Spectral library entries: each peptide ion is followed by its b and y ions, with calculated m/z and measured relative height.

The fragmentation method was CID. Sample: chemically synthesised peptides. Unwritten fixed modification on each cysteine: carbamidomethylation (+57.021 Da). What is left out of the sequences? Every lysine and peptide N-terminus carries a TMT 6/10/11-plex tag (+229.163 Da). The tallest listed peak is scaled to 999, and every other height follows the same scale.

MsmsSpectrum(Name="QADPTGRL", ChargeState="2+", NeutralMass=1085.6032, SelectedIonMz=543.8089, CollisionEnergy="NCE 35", mass_to_charge=[272.1661, 288.2030, 329.6796, 345.2245, 358.2288, 429.2659, 446.2722, 478.2616, 641.3456, 658.3519, 729.3890, 742.3933, 799.4147], RelativeIntensity=[11, 22, 22, 55, 823, 999, 340, 198, 33, 44, 99, 66, 44], ion=["y5^2", "y2", "y6^2", "y3", "b1", "b2", "y4", "b7^2", "b4", "y6", "y7", "b5", "b6"])

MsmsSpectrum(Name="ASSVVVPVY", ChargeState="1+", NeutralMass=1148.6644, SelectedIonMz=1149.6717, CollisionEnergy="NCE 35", mass_to_charge=[388.2393, 475.2714, 574.3398, 673.4082, 772.4766, 869.5294, 968.5978], RelativeIntensity=[20, 100, 280, 689, 999, 20, 170], ion=["b2", "b3", "b4", "b5", "b6", "b7", "b8"])

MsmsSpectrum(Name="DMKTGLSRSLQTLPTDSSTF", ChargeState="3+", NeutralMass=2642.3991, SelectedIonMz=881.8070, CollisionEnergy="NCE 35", mass_to_charge=[267.1339, 345.1971, 552.8280, 596.3440, 674.3946, 717.9106, 754.3254, 774.4526, 826.9282, 833.4955, 838.4819, 867.4094, 889.0057, 945.5478, 994.0742, 1044.5980, 1102.1115, 1145.6274, 1150.1119, 1189.1436, 1239.6674], RelativeIntensity=[13, 39, 65, 13, 39, 78, 415, 78, 234, 13, 169, 78, 234, 999, 13, 104, 285, 130, 78, 182, 26], ion=["y2", "b1", "b6^2", "b7^2", "b8^2", "b9^2", "y7", "b10^2", "y15^2", "b3", "b11^2", "y8", "b12^2", "b13^2", "b14^2", "b15^2", "b16^2", "b17^2", "y19^2", "b18^2", "b19^2"])

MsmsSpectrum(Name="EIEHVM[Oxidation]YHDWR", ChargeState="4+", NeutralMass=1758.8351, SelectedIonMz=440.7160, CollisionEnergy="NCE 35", mass_to_charge=[175.1190, 307.1457, 359.2128, 361.1983, 369.7028, 428.8797, 430.1891, 462.1951, 467.2220, 467.8838, 472.2969, 476.2252, 492.7547, 511.7293, 580.2587, 601.3395, 776.3475], RelativeIntensity=[55, 55, 222, 999, 666, 55, 222, 166, 555, 555, 389, 500, 222, 500, 333, 444, 55], ion=["y1", "y4^2", "b1", "y2", "b4^2", "b8^3", "y9^3", "y6^2", "b9^3", "y10^3", "b2", "y3", "b6^2", "y7^2", "y8^2", "b3", "y5"])

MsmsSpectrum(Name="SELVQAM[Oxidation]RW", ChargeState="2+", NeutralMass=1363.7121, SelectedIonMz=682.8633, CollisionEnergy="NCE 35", mass_to_charge=[317.2022, 361.1983, 403.7025, 446.2448, 460.2446, 508.2337, 524.7659, 559.3289, 579.2708, 580.8184, 658.3973, 707.3293, 786.4559, 806.3978, 857.4930, 919.4818, 1004.5284, 1048.5244], RelativeIntensity=[150, 75, 25, 500, 25, 100, 50, 450, 275, 999, 674, 200, 524, 150, 400, 250, 150, 100], ion=["b1", "y2", "y6^2", "b2", "y7^2", "y3", "y8^2", "b3", "y4", "b8^2", "b4", "y5", "b5", "y6", "b6", "y7", "b7", "y8"])

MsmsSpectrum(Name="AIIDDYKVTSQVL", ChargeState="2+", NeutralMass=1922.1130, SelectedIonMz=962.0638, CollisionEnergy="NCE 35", mass_to_charge=[301.2073, 359.2289, 414.2914, 527.3754, 639.3789, 641.3662, 642.4024, 688.9131, 739.4370, 755.4218, 757.4293, 782.9530, 846.9822, 896.5165, 920.4927, 1003.6349, 1166.6982, 1277.7506, 1281.7252, 1376.8190, 1396.7521, 1509.8362, 1622.9203], RelativeIntensity=[40, 10, 80, 40, 130, 10, 180, 70, 130, 30, 280, 180, 709, 999, 50, 30, 180, 30, 120, 30, 50, 40, 20], ion=["b1", "y3", "b2", "b3", "b7^2", "y9^2", "b4", "b8^2", "b9^2", "y11^2", "b5", "b10^2", "b11^2", "b12^2", "b6", "y7", "y8", "b7", "y9", "b8", "y10", "y11", "y12"])

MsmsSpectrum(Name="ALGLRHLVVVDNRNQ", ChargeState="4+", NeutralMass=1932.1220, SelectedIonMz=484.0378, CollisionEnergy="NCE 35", mass_to_charge=[261.1194, 323.6488, 330.8852, 363.9080, 373.1830, 396.9308, 414.2914, 417.2205, 422.7172, 429.9536, 439.2821, 468.2959, 472.2514, 495.8241, 506.3102, 531.2634, 545.3583, 558.3439, 594.8926, 596.3582, 644.4268, 646.2903, 701.9402, 745.3588, 844.4272], RelativeIntensity=[20, 40, 70, 579, 260, 859, 90, 30, 400, 360, 140, 460, 40, 240, 50, 190, 999, 160, 839, 390, 160, 599, 50, 280, 130], ion=["y2", "y5^2", "b7^3", "b8^3", "y6^2", "b9^3", "b2", "y3", "y7^2", "b10^3", "b6^2", "b11^3", "y8^2", "b7^2", "b12^3", "y4", "b8^2", "b13^3", "b9^2", "b14^3", "b10^2", "y5", "b11^2", "y6", "y7"])

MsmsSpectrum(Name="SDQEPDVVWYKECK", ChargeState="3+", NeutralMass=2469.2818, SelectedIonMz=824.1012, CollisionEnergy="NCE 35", mass_to_charge=[317.2022, 376.2757, 432.2292, 511.8071, 536.3064, 560.2878, 593.3387, 665.3490, 686.3784, 689.3303, 735.9126, 785.4468, 786.3831, 842.9603, 891.4866, 901.4100, 903.4774, 956.0079, 967.9987, 1000.4785, 1020.0372, 1022.6069, 1048.0139, 1077.5507, 1099.5469, 1185.6702, 1285.6262, 1371.7495, 1470.8179, 1781.9661], RelativeIntensity=[30, 110, 360, 50, 180, 100, 160, 150, 460, 420, 120, 999, 90, 20, 699, 500, 210, 70, 210, 140, 400, 130, 80, 50, 230, 180, 50, 100, 40, 10], ion=["b1", "y1", "b2", "y4^2", "y2", "b3", "y5^2", "y3", "y6^2", "b4", "y7^2", "y8^2", "b5", "y9^2", "y10^2", "b6", "b11^2", "y11^2", "b12^2", "b7", "y12^2", "y4", "b13^2", "y13^2", "b8", "y5", "b9", "y6", "y7", "y10"])

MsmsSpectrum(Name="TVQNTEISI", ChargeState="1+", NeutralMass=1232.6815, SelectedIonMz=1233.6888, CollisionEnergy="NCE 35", mass_to_charge=[430.2863, 558.3448, 672.3878, 773.4355, 902.4781, 903.4782, 1015.5621, 1102.5941], RelativeIntensity=[50, 90, 90, 140, 889, 30, 999, 430], ion=["b2", "b3", "b4", "b5", "b6", "y8", "b7", "b8"])

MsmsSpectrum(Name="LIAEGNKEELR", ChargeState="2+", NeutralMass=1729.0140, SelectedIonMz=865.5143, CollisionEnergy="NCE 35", mass_to_charge=[288.2030, 343.2543, 417.2456, 456.3383, 509.2982, 527.3754, 537.8089, 546.2882, 592.8738, 602.3302, 637.8488, 656.4180, 657.3951, 694.3907, 713.4395, 721.9164, 778.4584, 827.4824, 903.5461, 1017.5891, 1074.6105, 1184.7404, 1203.6531, 1274.6902, 1313.7830, 1387.7743, 1442.8256, 1555.9095], RelativeIntensity=[383, 566, 216, 516, 17, 300, 400, 100, 33, 100, 117, 816, 483, 233, 117, 350, 583, 133, 100, 117, 999, 83, 350, 782, 283, 599, 782, 333], ion=["y2", "b1", "y3", "b2", "y6^2", "b3", "y7^2", "y4", "b7^2", "y8^2", "y9^2", "b4", "b8^2", "y10^2", "b5", "b9^2", "b10^2", "b6", "y5", "y6", "y7", "b7", "y8", "y9", "b8", "y10", "b9", "b10"])

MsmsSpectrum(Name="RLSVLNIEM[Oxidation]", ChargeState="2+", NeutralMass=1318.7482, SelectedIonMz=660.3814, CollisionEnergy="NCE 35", mass_to_charge=[456.7950, 499.3554, 513.3371, 577.8584, 586.3874, 685.4558, 798.5399, 912.5828, 1025.6669, 1154.7095], RelativeIntensity=[233, 133, 200, 999, 67, 33, 67, 100, 100, 100], ion=["b6^2", "b2", "b7^2", "b8^2", "b3", "b4", "b5", "b6", "b7", "b8"])